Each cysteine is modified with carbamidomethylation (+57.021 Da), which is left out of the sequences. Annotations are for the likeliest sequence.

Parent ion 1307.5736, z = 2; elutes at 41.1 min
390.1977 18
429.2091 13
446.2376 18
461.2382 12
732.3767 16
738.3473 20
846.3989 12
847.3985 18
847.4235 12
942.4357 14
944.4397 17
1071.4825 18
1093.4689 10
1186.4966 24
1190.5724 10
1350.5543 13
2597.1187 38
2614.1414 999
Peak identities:
y4	390.20
y5 +A	461.24
y7 +NY	738.35
y9 +GF	942.44
y10 +E	1071.48
y11 +D	1186.50
b4	446.24
b8	846.40
b4-NH3	429.21
prec	2614.14
Peptide call: IGFQVADN[+0.9840]GFSQYDEGFNYADAGK (moderate)
Precursor neutral mass: 2613.133 Da

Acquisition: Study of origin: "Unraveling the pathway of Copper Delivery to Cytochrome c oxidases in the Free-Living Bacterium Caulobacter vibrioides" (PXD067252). Species: Caulobacter vibrioides NA1000. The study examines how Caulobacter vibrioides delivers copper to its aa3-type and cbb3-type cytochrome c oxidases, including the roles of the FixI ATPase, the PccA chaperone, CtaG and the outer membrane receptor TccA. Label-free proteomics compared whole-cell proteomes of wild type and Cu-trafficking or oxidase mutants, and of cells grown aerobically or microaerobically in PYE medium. Sample conditions: strain: NA1000; material: whole cells. Proteolysis was carried out with trypsin. The instrument was timsTOF Pro.